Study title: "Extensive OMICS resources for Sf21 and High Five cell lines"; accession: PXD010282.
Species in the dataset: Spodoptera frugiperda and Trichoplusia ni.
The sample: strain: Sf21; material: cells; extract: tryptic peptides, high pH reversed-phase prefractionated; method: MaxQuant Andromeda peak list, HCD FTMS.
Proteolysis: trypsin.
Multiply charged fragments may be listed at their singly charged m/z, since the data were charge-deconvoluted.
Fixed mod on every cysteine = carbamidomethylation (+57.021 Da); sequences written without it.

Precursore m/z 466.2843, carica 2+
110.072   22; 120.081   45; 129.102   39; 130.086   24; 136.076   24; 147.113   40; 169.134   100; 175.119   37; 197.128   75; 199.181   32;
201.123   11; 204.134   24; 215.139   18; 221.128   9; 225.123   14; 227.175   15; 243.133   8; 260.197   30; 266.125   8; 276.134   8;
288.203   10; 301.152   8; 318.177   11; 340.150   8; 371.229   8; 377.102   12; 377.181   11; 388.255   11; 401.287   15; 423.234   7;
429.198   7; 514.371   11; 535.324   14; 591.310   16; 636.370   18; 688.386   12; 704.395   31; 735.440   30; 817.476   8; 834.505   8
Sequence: PVVTFGALK
Estimated probability: 0.99
Mods: none | Elemental formula: C45H74N10O11 | Calculated mass: 930.5539 Da | Precursor mass error: +0.2 ppm | Intensity explained: 57% | Neutral mass: 930.554 Da | Specificity: one end was not made by the enzyme | Order taken from the database: G6-A7
Peak assignments:
169.13 → a2
197.13 → b2
120.08 → Imm-F
147.11 → y1
129.10 → y1-H2O
735.44 → y7
260.20 → y2
130.09 → y1-NH3
636.37 → y6
535.32 → y5
377.18 → int(TFGA)
201.12 → int(VT)
388.26 → y4
371.23 → y4-NH3
276.13 → int(FGA)
834.51 → y8
817.48 → y8-NH3